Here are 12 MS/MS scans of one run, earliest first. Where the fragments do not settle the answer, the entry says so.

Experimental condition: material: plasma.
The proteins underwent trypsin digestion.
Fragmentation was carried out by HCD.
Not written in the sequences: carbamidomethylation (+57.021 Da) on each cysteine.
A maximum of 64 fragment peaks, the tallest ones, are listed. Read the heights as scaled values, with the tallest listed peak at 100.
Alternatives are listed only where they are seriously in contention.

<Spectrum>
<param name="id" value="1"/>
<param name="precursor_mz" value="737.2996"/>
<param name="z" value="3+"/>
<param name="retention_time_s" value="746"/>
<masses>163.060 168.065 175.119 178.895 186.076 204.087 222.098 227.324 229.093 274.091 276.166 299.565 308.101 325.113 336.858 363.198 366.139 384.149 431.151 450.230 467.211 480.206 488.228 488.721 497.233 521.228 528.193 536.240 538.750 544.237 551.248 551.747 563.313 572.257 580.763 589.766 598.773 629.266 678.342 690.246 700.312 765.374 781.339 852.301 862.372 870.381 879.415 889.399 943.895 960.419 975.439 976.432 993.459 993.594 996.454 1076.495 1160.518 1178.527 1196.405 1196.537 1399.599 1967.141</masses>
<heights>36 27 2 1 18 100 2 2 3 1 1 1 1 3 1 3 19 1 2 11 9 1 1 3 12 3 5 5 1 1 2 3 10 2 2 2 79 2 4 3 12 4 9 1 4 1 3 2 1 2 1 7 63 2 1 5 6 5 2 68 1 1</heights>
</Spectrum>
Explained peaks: 175.12 [y1 +R], 276.17 [y2 +T], 363.20 [y3 +S], 450.23 [y4 +S], 563.31 [y5 +I], 678.34 [y6 +D], 765.37 [y7 +S], 879.42 [y8 +N], 229.09 [b2 +NN], 431.15 [b4 +SD], 544.24 [b5 +I], 168.07 [oxonium HexNAc-2H2O], 186.08 [oxonium HexNAc-H2O], 204.09 [oxonium HexNAc], 366.14 [oxonium HexHexNAc], 467.21 [Y2^3+], 497.23 [Y0^2+], 521.23 [Y3^3+], 528.19 [oxonium Hex2HexNAc], 598.77 [Y1^2+], 629.27 [Y5^3+], 700.31 [Y2^2+], 781.34 [Y3^2+], 862.37 [Y4^2+], 993.46 [Y0], 1196.54 [Y1]
First choice: N(HexNAc2Hex5)NSDISSTR - 0.90
Order not fixed by the main ion series: none

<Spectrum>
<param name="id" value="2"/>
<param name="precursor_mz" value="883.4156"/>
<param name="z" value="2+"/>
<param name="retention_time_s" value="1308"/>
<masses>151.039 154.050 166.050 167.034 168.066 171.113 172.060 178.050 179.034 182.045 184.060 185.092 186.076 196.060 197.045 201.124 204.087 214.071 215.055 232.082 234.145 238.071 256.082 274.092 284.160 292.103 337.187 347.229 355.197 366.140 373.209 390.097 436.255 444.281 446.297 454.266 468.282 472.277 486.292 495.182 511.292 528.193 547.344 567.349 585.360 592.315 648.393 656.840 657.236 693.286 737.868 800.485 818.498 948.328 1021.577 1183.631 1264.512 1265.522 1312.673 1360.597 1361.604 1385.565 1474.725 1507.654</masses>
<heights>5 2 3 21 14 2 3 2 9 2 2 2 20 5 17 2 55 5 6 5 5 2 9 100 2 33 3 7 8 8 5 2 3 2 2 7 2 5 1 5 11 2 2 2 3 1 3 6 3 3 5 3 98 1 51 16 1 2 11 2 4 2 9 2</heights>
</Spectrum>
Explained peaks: 234.15 [y2 +SK], 347.23 [y3 +I], 446.30 [y4 +V], 547.34 [y5 +T], 648.39 [y6 +T], 171.11 [b2 +VA], 373.21 [b4 +TT], 472.28 [b5 +V], 585.36 [b6 +I], 355.20 [b4-H2O], 454.27 [b5-H2O], 567.35 [b6-H2O], 444.28 [a5], 168.07 [oxonium HexNAc-2H2O], 186.08 [oxonium HexNAc-H2O], 204.09 [oxonium HexNAc], 274.09 [oxonium NeuAc-H2O], 292.10 [oxonium NeuAc], 366.14 [oxonium HexHexNAc], 511.29 [Y1^2+], 657.24 [oxonium HexHexNAcNeuAc], 818.50 [Y0], 1021.58 [Y1], 201.12 [internal TV]
First choice: VATTVISK + O-linked sugar of composition HexNAc1Hex1NeuAc2 (+947.323 Da) (site open) - 0.90

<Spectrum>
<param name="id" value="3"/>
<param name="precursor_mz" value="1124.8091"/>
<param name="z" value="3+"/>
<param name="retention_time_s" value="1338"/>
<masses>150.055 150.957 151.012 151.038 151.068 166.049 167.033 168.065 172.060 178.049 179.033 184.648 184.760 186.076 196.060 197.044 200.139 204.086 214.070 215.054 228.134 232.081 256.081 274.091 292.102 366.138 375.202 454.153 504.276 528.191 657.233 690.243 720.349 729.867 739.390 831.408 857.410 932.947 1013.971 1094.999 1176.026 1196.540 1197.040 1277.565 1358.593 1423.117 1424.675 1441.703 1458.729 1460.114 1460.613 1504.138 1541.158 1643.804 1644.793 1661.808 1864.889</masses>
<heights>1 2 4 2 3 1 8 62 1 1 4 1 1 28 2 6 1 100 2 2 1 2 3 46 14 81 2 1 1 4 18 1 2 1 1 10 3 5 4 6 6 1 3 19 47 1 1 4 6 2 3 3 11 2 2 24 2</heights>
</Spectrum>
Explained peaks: 504.28 [y5], 720.35 [y7 +SE], 857.41 [y8 +H], 228.13 [b2 +NL], 375.20 [b3 +F], 739.39 [b6 +LNH], 200.14 [a2], 168.07 [oxonium HexNAc-2H2O], 186.08 [oxonium HexNAc-H2O], 204.09 [oxonium HexNAc], 274.09 [oxonium NeuAc-H2O], 292.10 [oxonium NeuAc], 366.14 [oxonium HexHexNAc], 528.19 [oxonium Hex2HexNAc], 657.23 [oxonium HexHexNAcNeuAc], 729.87 [Y0^2+], 831.41 [Y1^2+], 932.95 [Y2^2+], 1013.97 [Y3^2+], 1095.00 [Y4^2+], 1176.03 [Y5^2+], 1458.73 [Y0], 1661.81 [Y1], 1864.89 [Y2]
First choice: NLFLNHSENATAK plus an N-glycan of composition HexNAc4Hex5NeuAc1 (+1913.677 Da), site not determined - 0.90

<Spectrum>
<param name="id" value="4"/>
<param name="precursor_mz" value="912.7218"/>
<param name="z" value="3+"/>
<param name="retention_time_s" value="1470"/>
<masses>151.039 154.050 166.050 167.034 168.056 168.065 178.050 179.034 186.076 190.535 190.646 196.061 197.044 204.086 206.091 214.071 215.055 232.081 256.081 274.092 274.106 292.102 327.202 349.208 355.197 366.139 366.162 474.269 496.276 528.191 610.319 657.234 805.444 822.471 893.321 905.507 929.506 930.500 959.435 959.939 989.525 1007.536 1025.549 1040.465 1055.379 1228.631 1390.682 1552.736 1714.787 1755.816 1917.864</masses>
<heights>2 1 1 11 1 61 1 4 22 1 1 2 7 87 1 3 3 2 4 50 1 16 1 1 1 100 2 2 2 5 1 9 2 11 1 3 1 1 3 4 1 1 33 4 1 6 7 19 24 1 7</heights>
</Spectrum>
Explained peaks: 349.21 [y3 +TTK], 496.28 [y4 +F], 610.32 [y5 +N], 327.20 [b3 +VLN], 474.27 [b4 +F], 168.07 [oxonium HexNAc-2H2O], 186.08 [oxonium HexNAc-H2O], 204.09 [oxonium HexNAc], 274.09 [oxonium NeuAc-H2O], 292.10 [oxonium NeuAc], 366.14 [oxonium HexHexNAc], 528.19 [oxonium Hex2HexNAc], 657.23 [oxonium HexHexNAcNeuAc], 822.47 [Y0], 1025.55 [Y1], 1228.63 [Y2], 1390.68 [Y3], 1552.74 [Y4], 1714.79 [Y5]
First choice: VLN(HexNAc4Hex5NeuAc1)FTTK - 0.90
Order not fixed by the main ion series: V1-L2, T5-K7

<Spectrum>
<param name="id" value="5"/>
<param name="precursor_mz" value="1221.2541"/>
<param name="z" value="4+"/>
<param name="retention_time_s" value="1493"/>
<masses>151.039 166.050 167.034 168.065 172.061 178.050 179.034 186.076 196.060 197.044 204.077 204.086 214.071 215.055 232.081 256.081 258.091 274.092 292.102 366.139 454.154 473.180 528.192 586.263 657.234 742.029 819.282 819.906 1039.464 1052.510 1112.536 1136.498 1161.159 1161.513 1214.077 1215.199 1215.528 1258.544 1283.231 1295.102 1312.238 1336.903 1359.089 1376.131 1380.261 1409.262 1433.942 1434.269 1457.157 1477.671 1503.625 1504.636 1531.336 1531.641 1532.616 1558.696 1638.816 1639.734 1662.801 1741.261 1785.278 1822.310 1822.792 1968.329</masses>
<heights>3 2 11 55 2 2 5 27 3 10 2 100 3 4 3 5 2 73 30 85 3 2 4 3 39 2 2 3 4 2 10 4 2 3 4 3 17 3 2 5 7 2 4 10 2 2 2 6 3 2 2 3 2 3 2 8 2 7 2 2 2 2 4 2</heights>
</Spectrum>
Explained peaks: -
First choice: none found

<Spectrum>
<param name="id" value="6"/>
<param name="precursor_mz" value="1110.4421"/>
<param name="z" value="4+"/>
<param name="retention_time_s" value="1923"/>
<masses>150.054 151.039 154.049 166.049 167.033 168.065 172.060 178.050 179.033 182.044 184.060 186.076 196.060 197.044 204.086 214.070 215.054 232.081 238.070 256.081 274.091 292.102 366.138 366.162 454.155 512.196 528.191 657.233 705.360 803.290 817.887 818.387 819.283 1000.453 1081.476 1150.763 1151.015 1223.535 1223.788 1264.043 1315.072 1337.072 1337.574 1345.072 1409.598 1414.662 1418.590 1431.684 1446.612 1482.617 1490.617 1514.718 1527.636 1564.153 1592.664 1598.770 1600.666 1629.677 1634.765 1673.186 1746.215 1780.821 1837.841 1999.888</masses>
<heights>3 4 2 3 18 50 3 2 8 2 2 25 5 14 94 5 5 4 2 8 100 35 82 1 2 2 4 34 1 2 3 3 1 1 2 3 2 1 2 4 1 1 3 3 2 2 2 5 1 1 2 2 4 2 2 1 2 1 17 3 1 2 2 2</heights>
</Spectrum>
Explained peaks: -
First choice: no reliable match

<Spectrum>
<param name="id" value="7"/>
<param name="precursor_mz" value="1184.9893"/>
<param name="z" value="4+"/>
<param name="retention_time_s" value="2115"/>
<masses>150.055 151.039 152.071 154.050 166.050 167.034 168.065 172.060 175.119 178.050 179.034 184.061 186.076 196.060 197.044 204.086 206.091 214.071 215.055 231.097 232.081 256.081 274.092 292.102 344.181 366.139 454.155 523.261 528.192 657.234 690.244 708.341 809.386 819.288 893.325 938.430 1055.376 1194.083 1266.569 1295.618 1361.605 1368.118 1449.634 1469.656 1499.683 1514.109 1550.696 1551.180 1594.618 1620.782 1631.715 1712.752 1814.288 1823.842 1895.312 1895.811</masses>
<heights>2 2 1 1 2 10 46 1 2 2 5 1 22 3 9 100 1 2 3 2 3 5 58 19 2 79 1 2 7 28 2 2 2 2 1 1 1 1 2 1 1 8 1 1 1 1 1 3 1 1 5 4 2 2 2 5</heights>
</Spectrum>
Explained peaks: 175.12 [y1 +R], 523.26 [y4 +GYQ], 708.34 [y6 +GQ], 809.39 [y7 +T], 938.43 [y8 +E], 1620.78 [y15], 231.10 [b2 +TE], 344.18 [b3 +L], 168.07 [oxonium HexNAc-2H2O], 186.08 [oxonium HexNAc-H2O], 204.09 [oxonium HexNAc], 274.09 [oxonium NeuAc-H2O], 292.10 [oxonium NeuAc], 366.14 [oxonium HexHexNAc], 528.19 [oxonium Hex2HexNAc], 657.23 [oxonium HexHexNAcNeuAc], 1266.57 [Y0^2+], 1368.12 [Y1^2+], 1469.66 [Y2^2+], 1631.72 [Y4^2+]
First choice: TELFSSSCPGGIMLN(HexNAc4Hex5NeuAc2)ETGQGYQR - 0.90
Order not fixed by the main ion series: T1-E2, F4-C8, P9-N15, G18-Q19, G20-Q22

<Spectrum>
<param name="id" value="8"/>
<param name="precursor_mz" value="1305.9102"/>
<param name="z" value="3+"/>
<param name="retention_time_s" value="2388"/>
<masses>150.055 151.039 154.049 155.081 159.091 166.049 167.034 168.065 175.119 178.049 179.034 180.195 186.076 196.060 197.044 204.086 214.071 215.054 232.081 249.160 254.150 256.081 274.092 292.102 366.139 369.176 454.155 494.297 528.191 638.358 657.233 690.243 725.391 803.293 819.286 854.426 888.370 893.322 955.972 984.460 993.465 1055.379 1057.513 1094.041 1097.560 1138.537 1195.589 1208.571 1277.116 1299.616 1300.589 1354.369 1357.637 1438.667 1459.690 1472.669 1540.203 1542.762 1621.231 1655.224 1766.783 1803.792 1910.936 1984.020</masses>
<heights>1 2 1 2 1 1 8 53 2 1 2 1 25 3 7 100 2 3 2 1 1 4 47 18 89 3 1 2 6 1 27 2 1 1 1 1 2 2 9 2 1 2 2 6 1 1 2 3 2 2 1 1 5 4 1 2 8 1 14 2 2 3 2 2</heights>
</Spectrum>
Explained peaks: -
First choice: not identified

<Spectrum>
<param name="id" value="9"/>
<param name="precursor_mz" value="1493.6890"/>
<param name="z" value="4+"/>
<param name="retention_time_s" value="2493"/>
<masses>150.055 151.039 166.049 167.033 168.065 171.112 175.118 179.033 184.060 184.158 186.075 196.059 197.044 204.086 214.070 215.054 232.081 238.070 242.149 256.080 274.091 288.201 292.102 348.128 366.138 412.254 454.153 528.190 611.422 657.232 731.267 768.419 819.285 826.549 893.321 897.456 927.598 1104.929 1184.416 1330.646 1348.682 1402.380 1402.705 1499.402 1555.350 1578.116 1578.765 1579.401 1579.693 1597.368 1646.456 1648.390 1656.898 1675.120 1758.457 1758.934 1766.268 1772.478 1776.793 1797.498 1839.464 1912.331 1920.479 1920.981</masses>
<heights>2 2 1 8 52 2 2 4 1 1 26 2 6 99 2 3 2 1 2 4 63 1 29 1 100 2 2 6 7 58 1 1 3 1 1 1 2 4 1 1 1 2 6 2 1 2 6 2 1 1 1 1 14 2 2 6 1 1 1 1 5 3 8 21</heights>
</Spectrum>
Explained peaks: 175.12 [y1 +R], 288.20 [y2 +L], 611.42 [y5 +PII], 826.55 [y7 +SK], 927.60 [y8 +T], 171.11 [b2 +AV], 412.25 [b4 +LQ], 768.42 [b7 +LNE], 897.46 [b8 +E], 168.07 [oxonium HexNAc-2H2O], 186.08 [oxonium HexNAc-H2O], 204.09 [oxonium HexNAc], 274.09 [oxonium NeuAc-H2O], 292.10 [oxonium NeuAc], 366.14 [oxonium HexHexNAc], 528.19 [oxonium Hex2HexNAc], 657.23 [oxonium HexHexNAcNeuAc], 1104.93 [Y1^3+], 1555.35 [Y0^2+], 1656.90 [Y1^2+], 1839.46 [Y3^2+], 1920.48 [Y4^2+], 242.15 [internal LQ], 1920.98 [Y4^2+ 13C]
First choice: AVLQLNEEGVDTAGSTGVTLN(HexNAc5Hex6NeuAc3)LTSKPIILR at M+1 - 0.90
Order not fixed by the main ion series: A1-V2, L3-Q4, L5-E7, G9-L22, S24-K25, P26-I28

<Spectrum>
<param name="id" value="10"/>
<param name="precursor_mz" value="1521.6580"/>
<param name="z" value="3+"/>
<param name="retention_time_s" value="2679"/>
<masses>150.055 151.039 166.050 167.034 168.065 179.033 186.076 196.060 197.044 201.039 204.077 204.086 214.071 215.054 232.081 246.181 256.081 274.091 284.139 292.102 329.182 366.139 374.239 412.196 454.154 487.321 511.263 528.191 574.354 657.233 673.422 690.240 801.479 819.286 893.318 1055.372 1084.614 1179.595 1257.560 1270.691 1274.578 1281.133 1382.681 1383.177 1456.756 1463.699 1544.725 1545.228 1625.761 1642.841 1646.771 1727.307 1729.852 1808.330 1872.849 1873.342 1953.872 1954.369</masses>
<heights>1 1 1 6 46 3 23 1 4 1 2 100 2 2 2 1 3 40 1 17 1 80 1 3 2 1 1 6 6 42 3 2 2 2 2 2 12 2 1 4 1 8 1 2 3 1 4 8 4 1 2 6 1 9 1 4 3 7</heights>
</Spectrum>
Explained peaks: 246.18 [y2 +VK], 374.24 [y3 +Q], 487.32 [y4 +L], 574.35 [y5 +S], 673.42 [y6 +V], 801.48 [y7 +Q], 1084.61 [y9 +PW], 1270.69 [y10 +W], 1456.76 [y12 +GE], 1642.84 [y13 +W], 1729.85 [y14 +S], 1274.58 [b12], 1257.56 [b12-NH3], 168.07 [oxonium HexNAc-2H2O], 186.08 [oxonium HexNAc-H2O], 204.09 [oxonium HexNAc], 274.09 [oxonium NeuAc-H2O], 292.10 [oxonium NeuAc], 366.14 [oxonium HexHexNAc], 528.19 [oxonium Hex2HexNAc], 657.23 [oxonium HexHexNAcNeuAc], 1179.60 [Y0^2+], 1281.13 [Y1^2+], 1382.68 [Y2^2+], 1463.70 [Y3^2+], 1544.73 [Y4^2+], 1625.76 [Y5^2+], 284.14 [internal WP], 329.18 [internal SLQ], 412.20 [internal PWQ], 511.26 [internal PWQV], 1383.18 [Y2^2+ 13C], 1545.23 [Y4^2+ 13C]
First choice: IVGGTN(HexNAc4Hex5NeuAc2)SSWGEWPWQVSLQVK - 0.90
Order not fixed by the main ion series: I1-S7, G10-E11, P13-W14, V20-K21

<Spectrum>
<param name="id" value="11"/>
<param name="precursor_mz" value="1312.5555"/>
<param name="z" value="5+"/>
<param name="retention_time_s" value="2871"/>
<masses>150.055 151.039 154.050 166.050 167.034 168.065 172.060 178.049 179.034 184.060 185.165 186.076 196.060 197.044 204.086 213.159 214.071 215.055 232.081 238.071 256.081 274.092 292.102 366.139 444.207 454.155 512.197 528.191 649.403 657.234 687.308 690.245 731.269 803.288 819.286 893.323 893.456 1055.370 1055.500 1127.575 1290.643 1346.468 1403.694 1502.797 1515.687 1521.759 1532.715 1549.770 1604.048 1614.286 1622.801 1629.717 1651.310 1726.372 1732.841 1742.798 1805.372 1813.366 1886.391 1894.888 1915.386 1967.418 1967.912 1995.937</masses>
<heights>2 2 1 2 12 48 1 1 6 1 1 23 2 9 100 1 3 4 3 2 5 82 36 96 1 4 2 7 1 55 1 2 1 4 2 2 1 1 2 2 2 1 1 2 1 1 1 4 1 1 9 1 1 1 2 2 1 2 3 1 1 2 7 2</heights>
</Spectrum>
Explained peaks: -
First choice: unassigned

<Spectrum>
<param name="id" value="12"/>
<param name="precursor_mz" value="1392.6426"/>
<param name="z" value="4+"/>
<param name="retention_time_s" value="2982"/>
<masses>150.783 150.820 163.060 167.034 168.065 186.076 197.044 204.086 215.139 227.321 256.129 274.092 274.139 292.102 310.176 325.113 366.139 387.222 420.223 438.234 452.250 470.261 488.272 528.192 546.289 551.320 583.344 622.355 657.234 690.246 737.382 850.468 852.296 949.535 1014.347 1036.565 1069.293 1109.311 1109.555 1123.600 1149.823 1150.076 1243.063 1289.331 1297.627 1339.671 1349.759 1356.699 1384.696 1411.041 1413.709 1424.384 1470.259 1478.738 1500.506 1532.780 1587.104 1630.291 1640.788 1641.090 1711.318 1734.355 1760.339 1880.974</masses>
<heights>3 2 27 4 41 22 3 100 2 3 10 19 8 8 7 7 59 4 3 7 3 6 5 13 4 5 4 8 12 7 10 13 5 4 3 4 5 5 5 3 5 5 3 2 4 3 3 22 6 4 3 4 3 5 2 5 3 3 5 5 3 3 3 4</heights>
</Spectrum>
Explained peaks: 310.18 [y2 +YK], 438.23 [y3 +Q], 551.32 [y4 +L], 622.36 [y5 +A], 737.38 [y6 +D], 850.47 [y7 +I], 949.54 [y8 +V], 1036.57 [y9 +S], 1123.60 [y10 +S], 1384.70 [y13 +SSS], 274.14 [b3 +SSV], 387.22 [b4 +I], 488.27 [b5 +T], 420.22 [y3-H2O], 1880.97 [y35-NH3^2+], 256.13 [b3-H2O], 470.26 [b5-H2O], 583.34 [b6-H2O], 168.07 [oxonium HexNAc-2H2O], 186.08 [oxonium HexNAc-H2O], 204.09 [oxonium HexNAc], 366.14 [oxonium HexHexNAc], 528.19 [oxonium Hex2HexNAc], 1356.70 [Y1^3+], 1424.38 [Y2^3+], 215.14 [internal IT]
First choice: SSVITLNTNAELFNQSDIVAHLLSSSSSVIDALQYK carrying about 1703 Da of N-glycan of unsettled composition - 0.90